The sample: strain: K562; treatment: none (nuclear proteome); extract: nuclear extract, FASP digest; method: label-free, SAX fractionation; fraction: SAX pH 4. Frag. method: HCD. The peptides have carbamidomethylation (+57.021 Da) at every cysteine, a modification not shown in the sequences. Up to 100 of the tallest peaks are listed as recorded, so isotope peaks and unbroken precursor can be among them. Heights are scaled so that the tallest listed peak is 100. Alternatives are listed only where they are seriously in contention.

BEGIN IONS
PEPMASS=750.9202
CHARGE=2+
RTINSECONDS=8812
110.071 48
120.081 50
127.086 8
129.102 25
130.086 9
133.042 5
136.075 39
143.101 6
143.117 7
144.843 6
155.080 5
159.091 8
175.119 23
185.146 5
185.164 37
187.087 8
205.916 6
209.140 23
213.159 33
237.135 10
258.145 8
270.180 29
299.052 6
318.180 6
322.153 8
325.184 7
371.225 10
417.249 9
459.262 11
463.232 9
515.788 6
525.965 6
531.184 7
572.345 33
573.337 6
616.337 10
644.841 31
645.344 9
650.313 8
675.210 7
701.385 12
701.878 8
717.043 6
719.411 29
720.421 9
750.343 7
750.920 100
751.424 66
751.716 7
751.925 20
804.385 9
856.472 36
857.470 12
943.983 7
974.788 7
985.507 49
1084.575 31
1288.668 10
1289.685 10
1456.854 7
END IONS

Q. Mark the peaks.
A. 175.119 = y1 | 459.262 = y4 | 572.345 = y5 | 719.411 = y6 | 856.472 = y7 | 985.507 = y8 | 1084.575 = y9 | 616.337 = y10(2+) | 1288.668 = y11 | 644.841 = y11(2+) | 701.385 = y12(2+) | 213.159 = b2 | 270.180 = b3 | 417.249 = b4 | 185.164 = a2 | 750.920 = precursor(2+) | 318.180 = LGF internal | 110.071 = imm. H | 120.081 = imm. F | 645.344 = y11(2+) isotope | 720.421 = y6 isotope | 751.424 = precursor(2+) isotope | 751.925 = precursor(2+) 2nd isotope | 857.470 = y7 isotope

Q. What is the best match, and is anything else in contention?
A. VLGFVEHFLAVNR, 99%